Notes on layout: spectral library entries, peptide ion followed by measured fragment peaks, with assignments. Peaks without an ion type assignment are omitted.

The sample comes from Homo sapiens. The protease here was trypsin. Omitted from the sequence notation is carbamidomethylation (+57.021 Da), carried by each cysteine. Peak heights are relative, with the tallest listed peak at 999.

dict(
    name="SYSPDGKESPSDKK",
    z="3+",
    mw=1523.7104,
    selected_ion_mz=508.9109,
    mz=np.array([129.1024,130.0863,136.0756,147.1128,157.0972,185.0921,186.1246,213.0865,223.1077,251.1025,275.2078,282.1082,300.1182,338.1364,477.2679,488.2609,545.7743,574.3204,594.2984,614.2756,637.8132,661.3550,772.3868,790.3950,975.5144,1090.5383]),
    rel_int=np.array([559,137,166,195,62,50,48,65,999,229,201,39,48,41,31,45,39,59,109,37,192,73,34,62,41,29]),
    annotation=["y(1)-H2O","y(1)-NH3","imm Y","y(1)","SP-CO internal","SP internal","GK internal","PD internal","a(2)","b(2)","y(2)","SPD-H2O internal","SPD internal","b(3)","y(4)","y(9)(2+)","y(10)(2+)","y(5)","y(11)(2+)","PDGKES internal","y(12)(2+)","y(6)","y(7)-H2O","y(7)","y(9)","y(10)"]
)
Reliability: high

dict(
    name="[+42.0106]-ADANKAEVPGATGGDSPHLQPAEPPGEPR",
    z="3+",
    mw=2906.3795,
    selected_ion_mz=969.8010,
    mz=np.array([226.1189,229.0818,235.1185,243.1453,272.1240,272.1716,297.1558,300.1185,414.1583,428.2506,525.2256,555.2891,595.2885,596.2700,613.2959,652.3409,712.8597,713.3646,742.3364,781.3787,824.3781,841.4048,852.4145,859.3834,907.4252,921.4385,949.4730,979.9534,1025.4835,1033.9958,1060.5067,1077.5316,1083.5310,1148.0448,1183.5835,1190.6191,1327.6594,1424.7339,1511.7472,1512.7632]),
    rel_int=np.array([145,126,59,140,113,514,64,364,119,116,91,53,116,108,216,999,45,58,267,71,95,353,44,82,45,52,900,54,47,553,73,283,97,56,93,146,42,91,60,62]),
    annotation=["QP internal","b(2)","PH internal","NK internal","a(3)","y(2)","QPA internal","b(3)","b(4)","KAEV internal","b(5)-NH3","y(5)","b(6)-H2O","b(6)-NH3","b(6)","y(6)","y(13)(2+)","y(13)(2+) M+1","b(7)","y(7)","b(8)-NH3","b(8)","y(8)","b(18)(2+)","b(19)-NH3(2+)","y(18)(2+)","y(9)","b(20)(2+)","y(21)-NH3(2+)","y(21)(2+)","y(10)-NH3","y(10)","y(22)(2+)","y(23)(2+)","y(24)(2+)","y(11)","y(12)","y(13)","y(14)","y(14) M+1"]
)
Reliability: high